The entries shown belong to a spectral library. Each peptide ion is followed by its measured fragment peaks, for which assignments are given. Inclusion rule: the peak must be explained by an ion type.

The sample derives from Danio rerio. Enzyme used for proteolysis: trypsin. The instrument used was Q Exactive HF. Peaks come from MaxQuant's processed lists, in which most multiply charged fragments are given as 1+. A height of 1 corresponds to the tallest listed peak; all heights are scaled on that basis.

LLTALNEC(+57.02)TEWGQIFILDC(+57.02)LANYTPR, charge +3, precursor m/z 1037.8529
(227.175 0.111) <b2>
(228.134 0.131) <internal LN>
(261.160 0.105) <internal IF>
(272.172 0.487) <y2>
(372.167 0.127) <internal WGQ>
(373.220 0.372) <y3>
(650.330 0.321) <y5>
(721.358 0.580) <y6>
(994.484 0.251) <y8>
(1016.519 0.121) <b9>
(1109.506 1.000) <y9>
(1145.559 0.173) <b10>
(1222.598 0.956) <y10>
(1335.650 0.143) <y11>
(1482.738 0.523) <y12>
(1516.716 0.161) <b13>
ID confidence: 0.99